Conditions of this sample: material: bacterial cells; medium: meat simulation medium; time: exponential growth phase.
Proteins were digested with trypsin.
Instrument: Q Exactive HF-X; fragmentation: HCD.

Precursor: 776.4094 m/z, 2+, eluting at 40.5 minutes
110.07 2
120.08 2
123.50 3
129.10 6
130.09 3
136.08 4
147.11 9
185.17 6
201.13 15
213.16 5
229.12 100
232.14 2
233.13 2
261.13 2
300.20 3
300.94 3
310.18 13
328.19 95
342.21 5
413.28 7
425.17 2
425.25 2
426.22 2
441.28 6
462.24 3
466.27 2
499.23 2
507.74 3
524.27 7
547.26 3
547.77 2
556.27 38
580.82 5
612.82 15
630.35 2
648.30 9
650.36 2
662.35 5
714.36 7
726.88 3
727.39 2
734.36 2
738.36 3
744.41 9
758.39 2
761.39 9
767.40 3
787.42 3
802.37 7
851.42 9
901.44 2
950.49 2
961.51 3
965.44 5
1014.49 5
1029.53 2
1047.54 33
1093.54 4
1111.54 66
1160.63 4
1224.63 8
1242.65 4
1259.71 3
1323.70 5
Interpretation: VEVLPYHTM(ox)GVYK
Chance of being right: 0.99
Also possible: none
Modified residues: oxidation on M9 | Formula: C72H110N16O20S | Monoisotopic mass: 1550.7803 Da | Error: +15.4 ppm | Explained intensity: 88% | Cleavages seen: 10 of 12 | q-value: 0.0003 | Protein match: Pyruvate formate-lyase-activating enzyme (pflA, A0A1D2L398) | Position in protein: 203-215 | Residues the ladder does not order: T8-M9, G10-V11
Labelled peaks:
y1: 147.11
y2: 310.18
y4: 466.27
y6: 714.36
y7: 851.42
y7 2+: 426.22
y8: 1014.49
y8 2+: 507.74
y9: 1111.54
y9 2+: 556.27
y10: 1224.63
y10 2+: 612.82
y11: 1323.70
y11 2+: 662.35
y12 2+: 726.88
b2: 229.12
b3: 328.19
b4: 441.28
b11: 1242.65
y1-H2O: 129.10
y1-NH3: 130.09
y6-CH4SO: 650.36
y7-CH4SO: 787.42
y8-NH3 2+: 499.23
y9-CH4SO: 1047.54
y9-H2O: 1093.54
y9-CH4SO 2+: 524.27
y10-CH4SO: 1160.63
y10-CH4SO 2+: 580.82
a2: 201.13
a3: 300.20
a4: 413.28
prec-CH4SO 2+: 744.41
prec-H2O 2+: 767.40
internal VL-CO: 185.17
internal VL: 213.16
internal PY-CO: 233.13
internal PY: 261.13
internal EVL: 342.21
Imm-H: 110.07
Imm-Y: 136.08